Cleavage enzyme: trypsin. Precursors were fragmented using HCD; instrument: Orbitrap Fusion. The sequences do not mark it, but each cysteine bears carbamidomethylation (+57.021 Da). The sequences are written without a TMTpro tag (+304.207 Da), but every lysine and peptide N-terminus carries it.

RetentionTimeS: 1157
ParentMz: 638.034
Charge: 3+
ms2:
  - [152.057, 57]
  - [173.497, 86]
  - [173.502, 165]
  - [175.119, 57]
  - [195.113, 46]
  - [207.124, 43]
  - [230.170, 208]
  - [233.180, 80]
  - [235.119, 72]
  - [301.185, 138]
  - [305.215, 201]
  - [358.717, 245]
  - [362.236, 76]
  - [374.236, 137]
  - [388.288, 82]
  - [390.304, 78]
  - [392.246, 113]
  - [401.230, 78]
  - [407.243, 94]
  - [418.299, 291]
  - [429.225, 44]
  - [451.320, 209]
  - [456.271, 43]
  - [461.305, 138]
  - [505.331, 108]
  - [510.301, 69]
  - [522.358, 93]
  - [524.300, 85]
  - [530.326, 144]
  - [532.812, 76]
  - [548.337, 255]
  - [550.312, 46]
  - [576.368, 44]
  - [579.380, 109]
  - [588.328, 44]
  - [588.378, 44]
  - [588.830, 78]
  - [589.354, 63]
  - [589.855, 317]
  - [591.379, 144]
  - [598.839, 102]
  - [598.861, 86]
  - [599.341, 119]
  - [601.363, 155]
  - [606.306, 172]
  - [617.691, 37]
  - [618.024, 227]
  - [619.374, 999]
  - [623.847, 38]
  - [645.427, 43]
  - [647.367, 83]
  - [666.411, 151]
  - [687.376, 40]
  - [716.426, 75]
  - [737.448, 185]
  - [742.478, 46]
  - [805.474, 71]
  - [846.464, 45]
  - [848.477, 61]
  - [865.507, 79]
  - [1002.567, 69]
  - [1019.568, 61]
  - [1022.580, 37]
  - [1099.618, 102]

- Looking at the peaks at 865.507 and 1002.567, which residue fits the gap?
  Gap of 137.060 observed, consistent with residue mass 137.059 for histidine (H).

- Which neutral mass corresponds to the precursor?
  From (m/z − 1.00728) × 3 we get 1911.080 Da.

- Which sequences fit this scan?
  GVSAPPPHQASGAK
Estimated probability: 99%

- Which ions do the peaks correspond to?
  451.320  y1
522.358  y2
579.380  y3
666.411  y4
737.448  y5
865.507  y6
1002.567  y7
1099.618  y8
550.312  y8^2+
598.839  y9^2+
647.367  y10^2+
362.236  b1
461.305  b2
548.337  b3
619.374  b4
716.426  b5
524.300  b8^2+
588.328  b9^2+
623.847  b10^2+
505.331  y2-NH3
848.477  y6-NH3
530.326  b3-H2O
601.363  b4-H2O
591.379  a4
195.113  int. PP
207.124  int. PH-CO
235.119  int. PH
429.225  int. PPPH
305.215  cleaved tag
599.341  y9^2+ iso1

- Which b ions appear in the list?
  b1, b2, b3, b4, b5, b8, b9 and b10.

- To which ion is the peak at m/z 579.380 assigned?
  Peak at m/z 579.380, assigned y3: the last 3 residues (GAK), charge 1+.

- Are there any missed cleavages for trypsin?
  None present.